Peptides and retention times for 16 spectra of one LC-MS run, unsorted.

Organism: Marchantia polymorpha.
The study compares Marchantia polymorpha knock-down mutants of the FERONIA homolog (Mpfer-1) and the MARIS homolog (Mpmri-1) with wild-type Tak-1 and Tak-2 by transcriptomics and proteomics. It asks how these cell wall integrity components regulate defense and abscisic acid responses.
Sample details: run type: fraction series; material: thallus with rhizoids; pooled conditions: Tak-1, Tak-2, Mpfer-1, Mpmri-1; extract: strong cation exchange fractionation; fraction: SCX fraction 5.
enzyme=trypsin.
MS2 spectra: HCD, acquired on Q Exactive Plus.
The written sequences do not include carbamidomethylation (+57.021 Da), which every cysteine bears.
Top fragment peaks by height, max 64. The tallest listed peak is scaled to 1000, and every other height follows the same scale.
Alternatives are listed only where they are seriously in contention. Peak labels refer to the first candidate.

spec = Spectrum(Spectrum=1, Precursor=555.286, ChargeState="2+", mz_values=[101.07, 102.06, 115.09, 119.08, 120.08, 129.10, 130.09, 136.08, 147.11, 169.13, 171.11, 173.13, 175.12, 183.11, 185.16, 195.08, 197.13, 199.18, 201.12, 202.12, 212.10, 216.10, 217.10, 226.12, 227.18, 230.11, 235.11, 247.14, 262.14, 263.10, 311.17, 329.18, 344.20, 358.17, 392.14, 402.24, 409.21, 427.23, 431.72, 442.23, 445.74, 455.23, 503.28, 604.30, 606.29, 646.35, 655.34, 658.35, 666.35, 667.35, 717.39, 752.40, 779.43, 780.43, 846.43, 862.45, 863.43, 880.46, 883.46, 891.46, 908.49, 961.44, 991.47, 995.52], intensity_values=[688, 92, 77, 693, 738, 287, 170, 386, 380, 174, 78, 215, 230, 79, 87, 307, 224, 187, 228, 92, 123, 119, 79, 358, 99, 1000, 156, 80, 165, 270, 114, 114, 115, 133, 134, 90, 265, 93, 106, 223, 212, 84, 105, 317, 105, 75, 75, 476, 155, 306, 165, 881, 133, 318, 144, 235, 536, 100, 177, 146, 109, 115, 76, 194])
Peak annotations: 230.11 (b2), 752.40 (y6), 120.08 (imm. F), 101.07 (imm. Q), 863.43 (y7-NH3), 147.11 (y1), 129.10 (y1-H2O), 409.21 (y3), 862.45 (y7-H2O), 130.09 (y1-NH3), 262.14 (y2), 358.17 (b3), 212.10 (b2-H2O), 344.20 (internal-PVF), 431.72 (y7-H2O++), 606.29 (internal-PVFFD), 880.46 (y7), 202.12 (a2), 455.23 (b4), 655.34 (y5)
Putative IDs: {"TQQPVFFDK": "near certain, 99%"}
Looks chimeric with: LSQLYDQIK, 2+, precursor 554.31. Ions: 201.12 (b2), 329.18 (b3), 503.28 (y4), 666.35 (y5), 779.43 (y6)
RT (min): 54.6

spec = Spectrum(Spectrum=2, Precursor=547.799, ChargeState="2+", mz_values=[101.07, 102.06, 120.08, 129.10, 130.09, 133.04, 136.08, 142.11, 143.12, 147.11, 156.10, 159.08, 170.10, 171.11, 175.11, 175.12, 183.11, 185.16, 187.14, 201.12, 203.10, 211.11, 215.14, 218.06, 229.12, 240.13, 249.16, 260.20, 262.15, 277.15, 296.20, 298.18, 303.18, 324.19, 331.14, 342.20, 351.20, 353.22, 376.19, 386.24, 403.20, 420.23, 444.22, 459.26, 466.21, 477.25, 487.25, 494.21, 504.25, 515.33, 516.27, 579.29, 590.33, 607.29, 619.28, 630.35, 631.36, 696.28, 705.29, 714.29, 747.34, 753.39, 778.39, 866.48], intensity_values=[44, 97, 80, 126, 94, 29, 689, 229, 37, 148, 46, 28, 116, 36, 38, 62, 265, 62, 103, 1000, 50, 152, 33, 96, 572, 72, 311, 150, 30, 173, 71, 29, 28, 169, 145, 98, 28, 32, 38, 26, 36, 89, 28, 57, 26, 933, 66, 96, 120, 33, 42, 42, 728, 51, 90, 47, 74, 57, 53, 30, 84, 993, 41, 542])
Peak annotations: 201.12 (a2), 753.39 (y6), 477.25 (y4), 590.33 (y5), 136.08 (imm. Y), 229.12 (b2), 866.48 (y7), 249.16 (internal-IY-CO), 277.15 (internal-IY), 324.19 (b3-H2O), 211.11 (b2-H2O), 260.20 (y2), 147.11 (y1), 331.14 (internal-IGC), 129.10 (y1-H2O), 342.20 (b3), 102.06 (a1), 494.21 (internal-YIGC), 218.06 (internal-GC), 130.09 (y1-NH3), 420.23 (y3), 487.25 (b4-H2O), 143.12 (internal-IG-CO), 171.11 (internal-IG), 403.20 (y3-NH3), 133.04 (imm. C(cam))
Putative IDs: {"EVIYIGCLK": "near certain, 99%"}
RT (min): 73.0

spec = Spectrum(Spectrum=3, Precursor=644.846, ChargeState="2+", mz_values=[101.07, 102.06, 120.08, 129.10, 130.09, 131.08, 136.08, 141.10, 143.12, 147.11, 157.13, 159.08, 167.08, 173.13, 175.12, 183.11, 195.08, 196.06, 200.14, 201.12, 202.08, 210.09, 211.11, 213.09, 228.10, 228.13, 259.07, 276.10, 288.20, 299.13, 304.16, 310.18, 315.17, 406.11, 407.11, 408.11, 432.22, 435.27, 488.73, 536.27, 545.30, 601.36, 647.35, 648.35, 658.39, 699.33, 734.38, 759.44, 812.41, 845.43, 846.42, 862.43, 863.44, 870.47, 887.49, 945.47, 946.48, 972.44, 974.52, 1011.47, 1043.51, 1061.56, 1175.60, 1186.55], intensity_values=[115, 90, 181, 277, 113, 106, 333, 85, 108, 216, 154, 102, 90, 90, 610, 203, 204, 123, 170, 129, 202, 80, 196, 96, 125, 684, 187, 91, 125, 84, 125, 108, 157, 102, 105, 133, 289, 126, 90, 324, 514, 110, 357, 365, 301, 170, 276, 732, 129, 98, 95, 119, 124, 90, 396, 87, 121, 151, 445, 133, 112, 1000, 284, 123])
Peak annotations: 1061.56 (y9), 759.44 (y6), 228.13 (b2), 175.12 (y1), 545.30 (y4), 974.52 (y8), 887.49 (y7), 658.39 (y5), 432.22 (y3), 1175.60 (y10), 202.08 (internal-NS), 211.11 (b2-NH3), 200.14 (a2), 315.17 (b3), 304.16 (y2), 101.07 (imm. Q), 102.06 (imm. E), 870.47 (y7-NH3)
Putative IDs: {"INSSQTLLQER": "near certain, 99%"}
RT (min): 46.0

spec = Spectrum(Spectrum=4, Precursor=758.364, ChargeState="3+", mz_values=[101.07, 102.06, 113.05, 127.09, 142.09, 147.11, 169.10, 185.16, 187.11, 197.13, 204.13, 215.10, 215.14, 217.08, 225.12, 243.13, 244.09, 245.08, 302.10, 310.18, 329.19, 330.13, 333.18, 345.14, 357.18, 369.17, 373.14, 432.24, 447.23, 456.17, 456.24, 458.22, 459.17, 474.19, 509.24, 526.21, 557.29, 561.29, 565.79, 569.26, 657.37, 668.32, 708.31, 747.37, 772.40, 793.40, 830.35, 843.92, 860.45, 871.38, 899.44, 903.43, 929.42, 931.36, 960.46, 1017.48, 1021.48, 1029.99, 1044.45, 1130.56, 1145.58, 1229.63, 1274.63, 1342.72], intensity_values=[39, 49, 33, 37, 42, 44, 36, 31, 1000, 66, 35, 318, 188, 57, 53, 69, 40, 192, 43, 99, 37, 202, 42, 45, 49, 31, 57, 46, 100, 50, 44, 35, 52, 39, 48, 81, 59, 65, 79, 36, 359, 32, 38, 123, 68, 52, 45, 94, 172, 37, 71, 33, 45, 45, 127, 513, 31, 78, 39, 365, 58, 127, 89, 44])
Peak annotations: 187.11 (a2), 1017.48 (y9), 1130.56 (y10), 657.37 (y5), 215.10 (b2), 330.13 (b3), 245.08 (internal-DE), 215.14 (internal-EL-CO), 960.46 (y8), 1229.63 (y11), 447.23 (y3), 310.18 (y2), 843.92 (y16++), 565.79 (y10++), 1029.99 (y19++), 899.44 (y17-NH3++), 243.13 (internal-EL), 772.40 (y6), 217.08 (internal-DE-CO), 373.14 (internal-DEQ), 225.12 (internal-EL-H2O), 459.17 (b4), 793.40 (y15++), 357.18 (internal-GGEL), 102.06 (imm. E), 509.24 (y9++), 345.14 (internal-TGGE), 931.36 (b9), 147.11 (y1), 1342.72 (y12), 244.09 (internal-GGE), 101.07 (imm. Q), 474.19 (internal-DEQT), 1044.45 (b10), 329.19 (y5++), 1021.48 (y19-NH3++)
Putative IDs: {"DVDEQTGGELVLGGMDPLHYK": "near certain, 99%"}
RT (min): 84.9

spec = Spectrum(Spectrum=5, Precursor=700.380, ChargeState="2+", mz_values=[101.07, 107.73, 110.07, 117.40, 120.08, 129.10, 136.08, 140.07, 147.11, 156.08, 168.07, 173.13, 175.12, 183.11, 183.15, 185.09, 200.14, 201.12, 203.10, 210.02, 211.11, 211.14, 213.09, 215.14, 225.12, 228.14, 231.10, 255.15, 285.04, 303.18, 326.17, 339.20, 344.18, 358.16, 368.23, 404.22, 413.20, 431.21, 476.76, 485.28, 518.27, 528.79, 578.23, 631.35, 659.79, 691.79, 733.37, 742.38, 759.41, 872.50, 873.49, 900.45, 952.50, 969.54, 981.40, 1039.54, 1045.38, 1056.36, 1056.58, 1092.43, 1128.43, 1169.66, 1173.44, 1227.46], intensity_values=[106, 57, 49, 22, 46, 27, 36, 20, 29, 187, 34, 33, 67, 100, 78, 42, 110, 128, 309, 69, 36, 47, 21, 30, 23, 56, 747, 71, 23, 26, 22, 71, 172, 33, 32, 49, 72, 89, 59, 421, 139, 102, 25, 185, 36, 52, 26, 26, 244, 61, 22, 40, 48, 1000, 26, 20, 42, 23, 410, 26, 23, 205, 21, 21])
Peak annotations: 969.54 (y8), 231.10 (b2), 485.28 (y8++), 1056.58 (y9), 203.10 (a2), 759.41 (y6), 1169.66 (y10), 631.35 (y5), 344.18 (b3), 518.27 (y4), 201.12 (internal-LS), 200.14 (internal-IN-CO), 101.07 (imm. Q), 528.79 (y9++), 183.11 (internal-LS-H2O), 431.21 (b4), 183.15 (internal-PL-CO), 413.20 (b4-H2O), 339.20 (internal-PLQ), 175.12 (y1), 872.50 (y7), 476.76 (y8-NH3++), 228.14 (internal-IN), 404.22 (y3), 211.14 (internal-PL), 185.09 (internal-SP), 173.13 (internal-LS-CO), 742.38 (y6-NH3), 303.18 (y2), 326.17 (b3-H2O), 213.09 (b2-H2O), 1039.54 (y9-NH3)
Putative IDs: {"TELSPLQINTQR": "near certain, 99%"}
RT (min): 65.7

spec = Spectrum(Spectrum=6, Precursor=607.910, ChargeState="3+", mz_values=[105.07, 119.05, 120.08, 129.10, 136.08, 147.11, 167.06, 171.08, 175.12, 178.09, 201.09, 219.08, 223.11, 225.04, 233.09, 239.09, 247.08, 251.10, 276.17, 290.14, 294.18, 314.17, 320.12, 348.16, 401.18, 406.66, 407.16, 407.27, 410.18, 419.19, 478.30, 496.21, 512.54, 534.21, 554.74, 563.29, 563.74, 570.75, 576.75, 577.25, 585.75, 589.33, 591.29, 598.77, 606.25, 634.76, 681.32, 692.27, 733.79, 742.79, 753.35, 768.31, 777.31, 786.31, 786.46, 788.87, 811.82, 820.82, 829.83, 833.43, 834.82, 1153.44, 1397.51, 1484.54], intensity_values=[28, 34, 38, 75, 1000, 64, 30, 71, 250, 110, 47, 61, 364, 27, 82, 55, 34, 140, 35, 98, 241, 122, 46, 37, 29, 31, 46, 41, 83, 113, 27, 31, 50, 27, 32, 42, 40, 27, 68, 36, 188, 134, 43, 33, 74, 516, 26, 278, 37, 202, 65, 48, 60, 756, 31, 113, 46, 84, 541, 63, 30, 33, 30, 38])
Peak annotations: 136.08 (imm. Y), 786.31 (y14++), 829.83 (y15++), 634.76 (y11++), 223.11 (a2), 692.27 (y12++), 175.12 (y1), 742.79 (y13++), 251.10 (b2), 419.19 (y3), 290.14 (y2), 820.82 (y15-H2O++), 410.18 (y6++), 233.09 (b2-H2O), 606.25 (y10++), 777.31 (y14-H2O++), 320.12 (b3-H2O), 733.79 (y13-H2O++), 496.21 (y8++), 534.21 (y4)
Putative IDs: {"YSSTDGGYGDREDEDR": "near certain, 99%"}
RT (min): 24.3

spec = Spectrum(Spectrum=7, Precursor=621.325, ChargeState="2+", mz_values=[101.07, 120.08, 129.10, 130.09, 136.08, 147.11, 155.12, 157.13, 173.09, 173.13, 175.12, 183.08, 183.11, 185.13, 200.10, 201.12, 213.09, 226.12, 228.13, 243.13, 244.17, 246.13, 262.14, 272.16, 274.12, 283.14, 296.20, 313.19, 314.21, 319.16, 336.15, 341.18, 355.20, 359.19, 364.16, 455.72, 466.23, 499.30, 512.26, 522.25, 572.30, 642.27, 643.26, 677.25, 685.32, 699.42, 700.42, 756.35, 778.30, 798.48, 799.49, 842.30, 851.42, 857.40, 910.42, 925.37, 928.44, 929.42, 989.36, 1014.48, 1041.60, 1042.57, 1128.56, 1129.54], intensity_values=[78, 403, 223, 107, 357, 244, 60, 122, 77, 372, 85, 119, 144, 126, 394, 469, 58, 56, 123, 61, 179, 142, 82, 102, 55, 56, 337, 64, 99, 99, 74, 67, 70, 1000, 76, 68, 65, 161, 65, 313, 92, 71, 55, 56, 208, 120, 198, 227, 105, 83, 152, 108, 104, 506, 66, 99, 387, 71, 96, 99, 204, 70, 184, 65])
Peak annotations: 359.19 (y3), 857.40 (y7), 201.12 (b2), 928.44 (y8), 173.13 (a2), 136.08 (imm. Y), 296.20 (b3-H2O), 522.25 (y4), 147.11 (y1), 756.35 (y6), 129.10 (y1-H2O), 685.32 (y5), 1128.56 (y10), 183.11 (b2-H2O), 185.13 (internal-LA), 157.13 (internal-LA-CO), 130.09 (y1-NH3), 272.16 (internal-SLA), 314.21 (b3), 262.14 (y2), 173.09 (internal-AT), 336.15 (internal-TAY), 455.72 (y8-H2O++), 341.18 (y3-H2O), 910.42 (y8-H2O), 512.26 (y9-H2O++), 213.09 (internal-PD)
Putative IDs: {"LSLATAYYPDK": "near certain, 99%"}
Looks chimeric with: AQLEVTVPQVR, 2+, precursor 620.36. Ions: 175.12 (y1), 200.10 (b2), 313.19 (b3), 499.30 (y4), 699.42 (y6), 798.48 (y7)
RT (min): 68.8

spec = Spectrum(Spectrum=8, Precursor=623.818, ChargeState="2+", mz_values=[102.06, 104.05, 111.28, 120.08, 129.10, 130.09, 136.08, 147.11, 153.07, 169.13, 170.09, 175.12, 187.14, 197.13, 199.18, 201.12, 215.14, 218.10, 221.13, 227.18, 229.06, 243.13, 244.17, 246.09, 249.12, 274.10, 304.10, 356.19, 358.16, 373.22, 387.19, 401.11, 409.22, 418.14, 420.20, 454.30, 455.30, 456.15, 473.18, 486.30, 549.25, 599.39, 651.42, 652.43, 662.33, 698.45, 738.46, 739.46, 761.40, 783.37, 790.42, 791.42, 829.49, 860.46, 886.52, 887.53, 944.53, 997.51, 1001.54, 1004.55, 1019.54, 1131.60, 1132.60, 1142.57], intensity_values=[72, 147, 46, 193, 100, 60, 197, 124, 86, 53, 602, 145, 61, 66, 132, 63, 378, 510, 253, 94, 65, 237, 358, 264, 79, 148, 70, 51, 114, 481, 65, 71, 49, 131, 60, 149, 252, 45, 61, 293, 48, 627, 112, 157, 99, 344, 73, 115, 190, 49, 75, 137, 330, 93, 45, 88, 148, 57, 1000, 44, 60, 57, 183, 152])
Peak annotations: 1001.54 (y9), 599.39 (y5), 218.10 (a2), 373.22 (y3), 698.45 (y6), 829.49 (y7), 486.30 (y4), 246.09 (b2), 944.53 (y8), 104.05 (imm. M), 175.12 (y1), 199.18 (internal-LL-CO), 418.14 (b4), 227.18 (internal-LL), 401.11 (b4-NH3), 304.10 (internal-MGD), 229.06 (b2-NH3), 356.19 (y3-NH3)
Putative IDs: {"NMGDMVLLPTR": "near certain, 99%"}
RT (min): 78.6

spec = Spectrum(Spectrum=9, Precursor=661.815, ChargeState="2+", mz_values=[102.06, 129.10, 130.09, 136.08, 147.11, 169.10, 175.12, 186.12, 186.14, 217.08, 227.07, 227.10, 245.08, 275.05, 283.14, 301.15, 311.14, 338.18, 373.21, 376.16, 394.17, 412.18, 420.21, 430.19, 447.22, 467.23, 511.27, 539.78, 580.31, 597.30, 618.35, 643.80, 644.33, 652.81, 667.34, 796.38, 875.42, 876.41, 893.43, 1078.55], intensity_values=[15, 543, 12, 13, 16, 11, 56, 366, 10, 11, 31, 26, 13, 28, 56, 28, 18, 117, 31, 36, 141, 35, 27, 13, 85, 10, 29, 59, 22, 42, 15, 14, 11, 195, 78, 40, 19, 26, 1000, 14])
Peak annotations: 893.43 (y7), 186.12 (internal-GK), 652.81 (precursor-H2O++), 338.18 (y2), 447.22 (y7++), 667.34 (y5), 539.78 (y9++), 175.12 (y1), 597.30 (y10++), 796.38 (y6), 412.18 (b4-H2O), 227.07 (b2-H2O), 511.27 (y8++), 301.15 (internal-DGK), 227.10 (internal-PE), 876.41 (y7-NH3), 580.31 (y4), 875.42 (y7-H2O), 102.06 (a1), 1078.55 (y9), 430.19 (b4), 136.08 (imm. Y), 245.08 (b2), 217.08 (a2), 467.23 (y3)
Putative IDs: {"EDGKPESLEYR": "near certain, 99%"}
RT (min): 29.5

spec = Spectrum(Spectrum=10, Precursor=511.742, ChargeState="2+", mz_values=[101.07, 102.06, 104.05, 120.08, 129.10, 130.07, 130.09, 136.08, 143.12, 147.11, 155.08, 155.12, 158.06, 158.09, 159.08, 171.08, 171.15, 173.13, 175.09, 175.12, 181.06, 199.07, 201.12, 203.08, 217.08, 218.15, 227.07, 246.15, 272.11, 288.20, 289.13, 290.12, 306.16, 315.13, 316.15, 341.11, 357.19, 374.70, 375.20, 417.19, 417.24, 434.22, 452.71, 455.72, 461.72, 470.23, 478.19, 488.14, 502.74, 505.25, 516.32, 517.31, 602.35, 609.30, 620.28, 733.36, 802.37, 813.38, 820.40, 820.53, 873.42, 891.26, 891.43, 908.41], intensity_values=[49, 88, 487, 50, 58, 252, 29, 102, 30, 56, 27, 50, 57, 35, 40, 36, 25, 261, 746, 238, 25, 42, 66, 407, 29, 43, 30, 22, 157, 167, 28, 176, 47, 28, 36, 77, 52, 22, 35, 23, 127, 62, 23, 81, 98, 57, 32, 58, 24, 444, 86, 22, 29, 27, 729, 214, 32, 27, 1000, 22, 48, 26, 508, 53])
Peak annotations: 820.40 (y7), 175.09 (a2), 620.28 (y5), 891.43 (y8), 104.05 (imm. M), 505.25 (y4), 203.08 (b2), 173.13 (internal-SI-CO), 175.12 (y1), 733.36 (y6), 290.12 (b3), 272.11 (b3-H2O), 201.12 (internal-SI), 434.22 (y3), 101.07 (imm. Q), 873.42 (y8-H2O), 306.16 (y2), 159.08 (internal-AS), 316.15 (internal-SID), 158.09 (y1-NH3), 315.13 (internal-DAQ), 289.13 (y2-NH3), 502.74 (precursor-H2O++), 417.19 (y3-NH3)
Putative IDs: {"MASIDAQMR": "near certain, 99%"}
RT (min): 41.0

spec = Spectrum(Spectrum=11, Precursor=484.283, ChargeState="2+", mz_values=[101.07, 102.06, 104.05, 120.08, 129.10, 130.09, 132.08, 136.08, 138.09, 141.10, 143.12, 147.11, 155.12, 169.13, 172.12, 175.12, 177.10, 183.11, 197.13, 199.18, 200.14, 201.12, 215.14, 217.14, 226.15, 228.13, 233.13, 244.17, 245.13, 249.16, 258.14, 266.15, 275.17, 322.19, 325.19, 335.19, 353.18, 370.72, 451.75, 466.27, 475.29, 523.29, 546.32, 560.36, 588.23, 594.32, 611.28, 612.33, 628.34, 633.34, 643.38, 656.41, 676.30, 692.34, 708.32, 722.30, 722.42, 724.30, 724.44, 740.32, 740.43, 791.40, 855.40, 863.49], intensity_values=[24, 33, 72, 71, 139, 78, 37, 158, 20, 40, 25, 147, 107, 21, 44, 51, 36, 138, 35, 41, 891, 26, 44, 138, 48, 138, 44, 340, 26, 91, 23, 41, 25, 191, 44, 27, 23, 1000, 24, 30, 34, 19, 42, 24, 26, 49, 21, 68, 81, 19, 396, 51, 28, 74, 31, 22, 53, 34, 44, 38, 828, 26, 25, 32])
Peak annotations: 370.72 (y8++), 200.14 (a2), 740.43 (y8), 643.38 (y7), 322.19 (y7++), 147.11 (y1), 129.10 (y1-H2O), 228.13 (b2), 130.09 (y1-NH3), 722.42 (y8-H2O), 325.19 (b3), 546.32 (y6), 266.15 (internal-PPA), 201.12 (y2-NH3), 275.17 (y3), 353.18 (internal-PPAS), 258.14 (y3-NH3), 523.29 (internal-PPASLG)
Putative IDs: {"NLPPASLGAK": "near certain, 99%"}
RT (min): 40.7

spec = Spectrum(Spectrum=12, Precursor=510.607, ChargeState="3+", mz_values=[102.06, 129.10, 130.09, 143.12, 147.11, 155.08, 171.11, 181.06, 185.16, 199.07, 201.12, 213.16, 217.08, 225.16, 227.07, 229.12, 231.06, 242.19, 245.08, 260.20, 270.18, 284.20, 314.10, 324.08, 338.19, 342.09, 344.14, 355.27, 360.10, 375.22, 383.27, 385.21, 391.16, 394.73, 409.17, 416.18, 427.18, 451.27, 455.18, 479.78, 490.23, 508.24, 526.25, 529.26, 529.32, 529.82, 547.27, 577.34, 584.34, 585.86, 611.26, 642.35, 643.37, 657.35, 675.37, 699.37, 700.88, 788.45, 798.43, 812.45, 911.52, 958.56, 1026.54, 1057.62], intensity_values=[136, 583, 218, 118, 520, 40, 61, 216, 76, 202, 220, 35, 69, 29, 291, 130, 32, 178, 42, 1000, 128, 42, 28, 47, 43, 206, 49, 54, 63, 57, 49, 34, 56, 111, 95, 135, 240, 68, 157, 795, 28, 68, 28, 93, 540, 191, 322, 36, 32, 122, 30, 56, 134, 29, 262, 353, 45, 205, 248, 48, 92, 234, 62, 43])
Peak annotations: 260.20 (y2), 479.78 (y9++), 129.10 (y1-H2O), 529.32 (y10++), 147.11 (y1), 547.27 (y5), 227.07 (b2-H2O), 675.37 (y6), 958.56 (y9), 201.12 (internal-DL-CO), 130.09 (y1-NH3), 342.09 (b3-H2O), 788.45 (y7), 242.19 (y2-H2O), 455.18 (b4-H2O), 102.06 (a1), 416.18 (internal-KGDD), 643.37 (y12++), 229.12 (internal-DL), 270.18 (internal-LVG), 585.86 (y11++), 143.12 (internal-GL-CO), 394.73 (y7++), 529.26 (y5-H2O), 185.16 (internal-LV-CO), 217.08 (a2), 451.27 (y8++), 360.10 (b3), 171.11 (internal-GL), 375.22 (y3), 355.27 (internal-LLK), 344.14 (internal-DDL), 383.27 (internal-LVGL), 700.88 (y13++), 338.19 (y6++), 1057.62 (y10), 245.08 (b2), 284.20 (internal-GLL), 577.34 (y11-NH3++), 213.16 (internal-LV), 385.21 (internal-DLVG), 231.06 (internal-DD), 611.26 (b6-H2O), 657.35 (y6-H2O)
Putative IDs: {"EDDLVGLLKGDDIK": "near certain, 99%"}
RT (min): 81.6

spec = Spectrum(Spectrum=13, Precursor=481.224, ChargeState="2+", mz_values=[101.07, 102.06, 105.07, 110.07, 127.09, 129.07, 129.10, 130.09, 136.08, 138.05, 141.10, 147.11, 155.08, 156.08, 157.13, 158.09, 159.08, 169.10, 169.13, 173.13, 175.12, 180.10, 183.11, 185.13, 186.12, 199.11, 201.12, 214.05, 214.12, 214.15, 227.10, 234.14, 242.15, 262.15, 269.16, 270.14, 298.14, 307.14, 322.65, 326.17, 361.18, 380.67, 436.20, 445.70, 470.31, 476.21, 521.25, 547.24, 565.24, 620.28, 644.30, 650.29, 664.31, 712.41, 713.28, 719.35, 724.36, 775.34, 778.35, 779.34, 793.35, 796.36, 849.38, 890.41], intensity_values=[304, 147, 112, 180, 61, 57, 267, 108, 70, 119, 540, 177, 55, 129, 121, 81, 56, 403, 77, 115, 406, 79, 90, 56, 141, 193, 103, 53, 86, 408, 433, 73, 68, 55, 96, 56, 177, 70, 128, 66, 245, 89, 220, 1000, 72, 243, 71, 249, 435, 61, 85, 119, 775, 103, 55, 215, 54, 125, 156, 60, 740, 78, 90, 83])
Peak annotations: 445.70 (y7++), 664.31 (y5), 793.35 (y6), 141.10 (a2), 565.24 (y4), 227.10 (internal-PE), 175.12 (y1), 169.10 (b2), 436.20 (y3), 199.11 (internal-PE-CO), 298.14 (b3), 102.06 (imm. E), 775.34 (y6-H2O), 158.09 (y1-NH3), 326.17 (internal-PEV), 270.14 (a3)
Putative IDs: {"APEVETCR": "near certain, 99%"}
RT (min): 17.2

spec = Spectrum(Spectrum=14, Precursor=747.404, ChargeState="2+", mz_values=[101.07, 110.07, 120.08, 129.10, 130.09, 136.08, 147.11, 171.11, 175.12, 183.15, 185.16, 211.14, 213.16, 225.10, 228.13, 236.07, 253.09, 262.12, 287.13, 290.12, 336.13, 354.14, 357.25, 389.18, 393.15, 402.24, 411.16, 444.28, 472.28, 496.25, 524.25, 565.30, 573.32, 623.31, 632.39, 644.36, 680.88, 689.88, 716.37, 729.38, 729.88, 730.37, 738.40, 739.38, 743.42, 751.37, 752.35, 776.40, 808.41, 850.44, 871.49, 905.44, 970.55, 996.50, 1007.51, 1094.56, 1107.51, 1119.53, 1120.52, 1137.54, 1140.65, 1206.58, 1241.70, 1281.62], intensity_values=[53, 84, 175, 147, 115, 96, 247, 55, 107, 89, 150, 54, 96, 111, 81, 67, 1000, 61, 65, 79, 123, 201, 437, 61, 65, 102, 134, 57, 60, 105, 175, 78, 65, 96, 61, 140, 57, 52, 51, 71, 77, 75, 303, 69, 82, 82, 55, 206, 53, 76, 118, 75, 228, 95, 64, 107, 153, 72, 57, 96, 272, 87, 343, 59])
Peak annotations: 253.09 (b2), 357.25 (y3), 1241.70 (y12), 738.40 (precursor-H2O++), 1140.65 (y11), 147.11 (y1), 970.55 (y9), 354.14 (b3), 524.25 (b5), 185.16 (internal-IV-CO), 129.10 (y1-H2O), 644.36 (y6), 411.16 (b4), 336.13 (b3-H2O), 871.49 (y8), 130.09 (y1-NH3), 225.10 (a2), 496.25 (a5), 1137.54 (b11), 623.31 (b6), 213.16 (internal-IV), 183.15 (internal-PI-CO), 110.07 (imm. H), 743.42 (y7), 751.37 (b7), 228.13 (internal-VQ), 850.44 (b8), 1119.53 (b11-H2O), 573.32 (y5), 393.15 (b4-H2O), 472.28 (y4), 1120.52 (b11-NH3), 680.88 (y13-H2O++), 171.11 (internal-GI), 211.14 (internal-PI), 101.07 (imm. Q), 689.88 (y13++)
Putative IDs: {"DHTGIVQVATDPIK": "near certain, 99%"}
RT (min): 62.9

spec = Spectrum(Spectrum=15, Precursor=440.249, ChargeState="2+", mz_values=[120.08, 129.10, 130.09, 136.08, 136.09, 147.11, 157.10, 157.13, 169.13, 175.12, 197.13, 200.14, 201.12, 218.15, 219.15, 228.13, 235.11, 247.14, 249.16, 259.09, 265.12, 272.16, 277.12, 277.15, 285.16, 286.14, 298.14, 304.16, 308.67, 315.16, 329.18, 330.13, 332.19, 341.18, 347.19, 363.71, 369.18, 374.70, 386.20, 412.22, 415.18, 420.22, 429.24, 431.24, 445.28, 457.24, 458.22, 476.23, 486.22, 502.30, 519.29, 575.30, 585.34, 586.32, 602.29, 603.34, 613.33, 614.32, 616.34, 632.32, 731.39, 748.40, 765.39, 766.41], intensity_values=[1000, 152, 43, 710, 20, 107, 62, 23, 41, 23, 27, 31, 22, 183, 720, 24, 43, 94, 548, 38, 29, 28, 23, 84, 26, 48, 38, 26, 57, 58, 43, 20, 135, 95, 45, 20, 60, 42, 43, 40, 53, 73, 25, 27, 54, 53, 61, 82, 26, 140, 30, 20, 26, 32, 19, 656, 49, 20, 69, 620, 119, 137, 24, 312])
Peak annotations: 136.08 (imm. Y), 603.34 (y6), 249.16 (a2), 766.41 (y7), 218.15 (y2), 129.10 (y1-H2O), 502.30 (y5), 748.40 (y7-H2O), 332.19 (y3), 147.11 (y1), 277.15 (b2), 315.16 (y3-NH3), 445.28 (y4), 130.09 (y1-NH3), 386.20 (internal-TGLN), 374.70 (y7-H2O++), 586.32 (y6-NH3), 200.14 (y2-H2O), 265.12 (internal-YT), 272.16 (internal-TGL), 431.24 (precursor-H2O++), 285.16 (internal-GLN), 585.34 (y6-H2O), 228.13 (internal-LN), 201.12 (y2-NH3)
Putative IDs: {"IYTGLNAK": "near certain, 99%"}
Looks chimeric with: FVGVEEAK, 2+, precursor 439.73. Ions: 247.14 (b2), 304.16 (b3), 347.19 (y3), 476.23 (y4), 575.30 (y5), 632.32 (y6), 731.39 (y7)
RT (min): 33.5

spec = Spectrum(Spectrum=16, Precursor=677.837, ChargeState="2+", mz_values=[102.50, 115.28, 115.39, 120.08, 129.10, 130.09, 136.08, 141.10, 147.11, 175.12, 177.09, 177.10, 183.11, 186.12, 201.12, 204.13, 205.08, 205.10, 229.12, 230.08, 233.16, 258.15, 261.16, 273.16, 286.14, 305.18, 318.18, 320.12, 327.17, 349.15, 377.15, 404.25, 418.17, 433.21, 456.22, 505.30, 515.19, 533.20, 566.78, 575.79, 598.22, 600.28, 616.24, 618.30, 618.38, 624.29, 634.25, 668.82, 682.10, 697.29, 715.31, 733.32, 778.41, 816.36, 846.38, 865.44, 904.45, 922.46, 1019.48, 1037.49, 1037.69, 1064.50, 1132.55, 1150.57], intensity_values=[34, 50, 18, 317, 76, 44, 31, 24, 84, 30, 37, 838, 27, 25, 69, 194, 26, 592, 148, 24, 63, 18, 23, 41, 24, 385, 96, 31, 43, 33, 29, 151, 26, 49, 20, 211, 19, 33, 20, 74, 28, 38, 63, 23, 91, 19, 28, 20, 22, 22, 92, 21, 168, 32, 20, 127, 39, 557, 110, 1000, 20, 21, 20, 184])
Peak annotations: 1037.49 (y10), 177.10 (a2), 205.10 (b2), 922.46 (y9), 305.18 (y3), 120.08 (imm. F), 505.30 (y5), 204.13 (y2), 1150.57 (y11), 778.41 (y7), 404.25 (y4), 229.12 (internal-ID), 865.44 (y8), 1019.48 (y10-H2O), 318.18 (b3), 618.38 (y6), 147.11 (y1), 129.10 (y1-H2O), 575.79 (y11++), 201.12 (internal-TV), 233.16 (internal-FI-CO), 433.21 (b4), 130.09 (y1-NH3), 904.45 (y9-H2O), 183.11 (internal-TV-H2O), 186.12 (y2-H2O), 286.14 (internal-IDG), 261.16 (internal-FI), 566.78 (y11-H2O++), 258.15 (internal-VTG)
Putative IDs: {"GFIDGSCLTVTGK": "near certain, 99%"}
RT (min): 73.2